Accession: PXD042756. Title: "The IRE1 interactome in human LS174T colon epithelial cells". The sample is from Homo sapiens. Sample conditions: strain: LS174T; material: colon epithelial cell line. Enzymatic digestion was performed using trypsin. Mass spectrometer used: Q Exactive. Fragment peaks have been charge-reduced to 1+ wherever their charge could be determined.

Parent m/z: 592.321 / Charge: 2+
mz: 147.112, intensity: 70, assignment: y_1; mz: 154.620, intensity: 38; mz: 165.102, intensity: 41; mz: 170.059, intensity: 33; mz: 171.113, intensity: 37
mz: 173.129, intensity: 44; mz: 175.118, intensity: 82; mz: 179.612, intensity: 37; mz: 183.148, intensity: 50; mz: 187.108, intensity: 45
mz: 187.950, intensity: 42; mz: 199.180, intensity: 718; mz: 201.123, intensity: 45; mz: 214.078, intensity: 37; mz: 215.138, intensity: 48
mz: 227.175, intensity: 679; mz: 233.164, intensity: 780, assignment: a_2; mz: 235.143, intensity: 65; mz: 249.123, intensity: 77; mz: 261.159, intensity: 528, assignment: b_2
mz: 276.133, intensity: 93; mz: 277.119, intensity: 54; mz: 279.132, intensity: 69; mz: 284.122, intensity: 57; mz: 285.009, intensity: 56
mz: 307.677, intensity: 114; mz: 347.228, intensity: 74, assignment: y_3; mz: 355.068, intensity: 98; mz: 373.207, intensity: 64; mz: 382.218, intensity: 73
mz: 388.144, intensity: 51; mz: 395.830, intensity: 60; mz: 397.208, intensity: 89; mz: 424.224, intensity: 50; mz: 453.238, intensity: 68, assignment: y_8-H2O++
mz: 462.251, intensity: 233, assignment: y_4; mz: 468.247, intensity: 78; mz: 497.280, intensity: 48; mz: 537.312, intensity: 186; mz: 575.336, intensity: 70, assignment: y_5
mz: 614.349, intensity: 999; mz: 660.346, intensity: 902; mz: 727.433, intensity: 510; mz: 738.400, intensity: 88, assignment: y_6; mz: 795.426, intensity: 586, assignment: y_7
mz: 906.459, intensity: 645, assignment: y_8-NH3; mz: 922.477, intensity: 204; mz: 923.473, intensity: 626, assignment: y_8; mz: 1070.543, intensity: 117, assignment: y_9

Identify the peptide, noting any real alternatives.
1. IFQGYIDSLK | 99%

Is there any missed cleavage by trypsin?
The peptide contains none.

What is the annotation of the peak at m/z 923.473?
The m/z 923.473 peak is y_8, meaning the last 8 residues (QGYIDSLK), charge 1+.